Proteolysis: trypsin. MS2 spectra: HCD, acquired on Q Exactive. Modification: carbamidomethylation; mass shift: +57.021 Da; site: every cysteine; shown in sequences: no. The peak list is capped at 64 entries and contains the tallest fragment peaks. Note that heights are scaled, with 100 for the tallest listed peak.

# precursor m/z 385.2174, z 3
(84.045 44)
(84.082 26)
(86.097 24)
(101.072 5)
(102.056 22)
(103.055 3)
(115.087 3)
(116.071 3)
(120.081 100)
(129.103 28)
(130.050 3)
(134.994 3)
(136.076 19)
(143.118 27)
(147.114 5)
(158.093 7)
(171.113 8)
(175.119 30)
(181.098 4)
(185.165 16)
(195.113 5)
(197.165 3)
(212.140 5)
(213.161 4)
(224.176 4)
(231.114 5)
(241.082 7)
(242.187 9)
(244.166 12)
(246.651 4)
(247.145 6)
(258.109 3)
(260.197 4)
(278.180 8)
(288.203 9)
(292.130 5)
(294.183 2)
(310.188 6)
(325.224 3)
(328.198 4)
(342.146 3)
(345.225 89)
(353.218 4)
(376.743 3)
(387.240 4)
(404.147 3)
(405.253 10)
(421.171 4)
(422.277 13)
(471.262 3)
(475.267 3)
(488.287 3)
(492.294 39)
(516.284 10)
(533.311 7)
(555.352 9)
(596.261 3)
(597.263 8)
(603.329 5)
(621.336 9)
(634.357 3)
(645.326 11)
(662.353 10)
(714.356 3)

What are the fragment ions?
y1 +R (175.119); y2 +I (288.203); y3 +G (345.225); y4 +F (492.294); y4(2+) (246.651); y5 +E (621.336); b2 +KL (242.187); b3 +Y (405.253); b4 +Q (533.311); b5 +E (662.353); y1-17 (158.093); y3-17 (328.198); y4-17 (475.267); y5-18 (603.329); b2-18 (224.176); b3-18 (387.240); b4-17 (516.284); b5-17 (645.326); a5 (634.357); internal GI-28 (143.118); internal GI (171.113); internal QE (258.109); internal YQ (292.130); internal YQE (421.171); immonium E-18 (84.045); immonium K-17 (84.082); immonium L/I (86.097); immonium Q (101.072); immonium E (102.056); immonium F (120.081); immonium Y (136.076)

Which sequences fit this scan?
KLYQEFGIR (prob. 99%)

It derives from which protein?
Mitochondrial carnitine/acylcarnitine carrier protein (Slc25a20, Q9Z2Z6), residues 158 to 166.

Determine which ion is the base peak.
For m/z 120.081, the assignment is immonium F: the immonium ion of phenylalanine.